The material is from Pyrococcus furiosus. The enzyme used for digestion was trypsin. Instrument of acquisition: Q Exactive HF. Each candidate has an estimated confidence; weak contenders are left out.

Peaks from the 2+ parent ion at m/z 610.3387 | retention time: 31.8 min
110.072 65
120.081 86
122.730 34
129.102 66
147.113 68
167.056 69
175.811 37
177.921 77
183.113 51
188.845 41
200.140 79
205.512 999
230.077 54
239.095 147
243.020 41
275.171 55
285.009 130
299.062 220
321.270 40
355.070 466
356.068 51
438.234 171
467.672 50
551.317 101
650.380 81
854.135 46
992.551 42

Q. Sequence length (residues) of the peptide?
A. A total of 11 residues.

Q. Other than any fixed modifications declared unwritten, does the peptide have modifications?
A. No, none to report.

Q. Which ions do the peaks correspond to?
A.
- 129.102: y1-H2O
- 147.113: y1
- 200.140: a2
- 275.171: y3
- 438.234: y4
- 551.317: y5
- 650.380: y6
- 992.551: y9

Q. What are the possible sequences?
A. INDNLVIYGAK
Reliability: high, 99%

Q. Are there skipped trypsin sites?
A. No missed sites.

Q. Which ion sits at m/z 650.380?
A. Ion: y6. m/z: 650.380. Corresponds to the last 6 residues (VIYGAK), charge 1+.